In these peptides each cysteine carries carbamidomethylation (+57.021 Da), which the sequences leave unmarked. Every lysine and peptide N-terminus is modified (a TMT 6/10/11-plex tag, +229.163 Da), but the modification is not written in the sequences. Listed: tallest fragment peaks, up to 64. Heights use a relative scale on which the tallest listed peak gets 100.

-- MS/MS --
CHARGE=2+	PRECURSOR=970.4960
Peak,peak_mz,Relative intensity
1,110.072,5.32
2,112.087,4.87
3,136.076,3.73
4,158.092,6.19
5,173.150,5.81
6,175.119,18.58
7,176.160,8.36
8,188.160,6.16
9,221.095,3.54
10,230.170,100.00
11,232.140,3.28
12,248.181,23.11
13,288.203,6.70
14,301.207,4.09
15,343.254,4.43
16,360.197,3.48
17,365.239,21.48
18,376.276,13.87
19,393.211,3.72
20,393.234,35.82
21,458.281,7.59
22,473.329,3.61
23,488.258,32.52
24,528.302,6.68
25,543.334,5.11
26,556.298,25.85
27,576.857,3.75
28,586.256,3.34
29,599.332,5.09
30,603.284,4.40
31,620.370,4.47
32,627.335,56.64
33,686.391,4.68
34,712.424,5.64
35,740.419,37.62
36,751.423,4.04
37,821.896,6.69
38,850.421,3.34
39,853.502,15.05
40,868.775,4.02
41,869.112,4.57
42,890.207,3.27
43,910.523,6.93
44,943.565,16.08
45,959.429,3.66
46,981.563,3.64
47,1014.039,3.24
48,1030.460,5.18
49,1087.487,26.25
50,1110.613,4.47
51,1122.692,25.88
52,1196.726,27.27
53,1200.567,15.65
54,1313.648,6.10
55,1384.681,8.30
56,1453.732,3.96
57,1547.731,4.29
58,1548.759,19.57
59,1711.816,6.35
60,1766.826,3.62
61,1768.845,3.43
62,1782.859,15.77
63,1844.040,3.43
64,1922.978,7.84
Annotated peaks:
175.119 y1 +R
232.140 y2 +G
360.197 y3 +Q
488.258 y4 +Q
603.284 y5 +D
959.429 y8 +QNN
1030.460 y9 +A
1087.487 y10 +G
1200.567 y11 +I
1313.648 y12 +I
1384.681 y13 +A
393.234 b1 +Y
556.298 b2 +Y
627.335 b3 +A
740.419 b4 +I
853.502 b5 +I
910.523 b6 +G
981.563 b7 +A
158.092 y1-NH3
586.256 y5-NH3
365.239 a1
528.302 a2
599.332 a3
712.424 a4
112.087 immonium R-NH3
136.076 immonium Y
230.170 cleaved tag
Peptide call: YYAIIGAQNNDQQGR
Probability correct: 0.99
Formula: C81[13C]4H131N24[15N]O27; Calculated mass: 1938.9751 Da; Precursor error: +1.2 ppm; Intensity explained: 62%; Bonds covered: 12 of 14; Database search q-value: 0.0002; Precursor neutral mass: 1938.977 Da; Stretches of unproven order: Q8-N10

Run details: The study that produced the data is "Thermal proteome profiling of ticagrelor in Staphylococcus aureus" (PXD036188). The biological source of the sample is Staphylococcus aureus. Protein digestion was performed with trypsin. Mass spectrometer used: Q Exactive.